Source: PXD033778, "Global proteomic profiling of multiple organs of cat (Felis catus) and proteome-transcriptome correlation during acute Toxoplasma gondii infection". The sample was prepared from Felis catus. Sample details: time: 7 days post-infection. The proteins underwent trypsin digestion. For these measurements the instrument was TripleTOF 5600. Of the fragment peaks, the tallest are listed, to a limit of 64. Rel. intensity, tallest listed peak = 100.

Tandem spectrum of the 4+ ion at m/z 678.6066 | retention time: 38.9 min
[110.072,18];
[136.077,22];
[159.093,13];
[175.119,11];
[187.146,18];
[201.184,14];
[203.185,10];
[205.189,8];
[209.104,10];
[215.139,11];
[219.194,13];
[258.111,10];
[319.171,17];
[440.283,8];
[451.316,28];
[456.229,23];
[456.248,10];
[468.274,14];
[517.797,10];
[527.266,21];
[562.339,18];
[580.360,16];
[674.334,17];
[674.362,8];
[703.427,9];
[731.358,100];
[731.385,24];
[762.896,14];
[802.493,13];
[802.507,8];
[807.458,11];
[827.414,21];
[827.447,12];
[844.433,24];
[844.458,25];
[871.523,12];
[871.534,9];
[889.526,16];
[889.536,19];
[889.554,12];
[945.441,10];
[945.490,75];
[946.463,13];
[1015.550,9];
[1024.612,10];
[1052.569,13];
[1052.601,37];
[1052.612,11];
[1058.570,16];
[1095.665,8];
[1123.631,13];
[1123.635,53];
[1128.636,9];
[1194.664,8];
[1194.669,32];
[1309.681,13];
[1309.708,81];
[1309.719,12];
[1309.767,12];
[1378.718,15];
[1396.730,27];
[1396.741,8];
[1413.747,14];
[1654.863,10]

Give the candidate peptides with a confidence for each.
(itraq8)-REIVSYAADSQEITLGFAHSGR (prob. 99%)

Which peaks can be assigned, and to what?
{"H immonium": 110.072, "Y immonium": 136.077, "y1": 175.119, "AH internal": 209.104, "IT internal": 215.139, "y3": 319.171, "y4": 456.229, "b6-18^2+": 517.797, "y5": 527.266, "y6": 674.334, "b3": 703.427, "y7": 731.358, "b11^2+": 762.896, "b4": 802.507, "b12^2+": 827.414, "y8": 844.433, "b5-18": 871.534, "b5": 889.536, "y9": 945.490, "y18-18^2+": 946.463, "b6": 1052.601, "y10": 1058.570, "b7": 1123.635, "b8": 1194.669, "b9": 1309.708, "b10-18": 1378.718, "b10": 1396.741}

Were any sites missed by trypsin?
The missed-cleavage count is 1, with no cut after R1.

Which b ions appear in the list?
b3, b4, b5, b6, b7, b8, b9, b10, b11 and b12.

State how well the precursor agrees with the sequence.
-0.3 ppm, based on a calculated m/z of 678.6068.

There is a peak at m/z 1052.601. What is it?
The peak at m/z 1052.601 belongs to b6, i.e. the first 6 residues (REIVSY), charge 1+.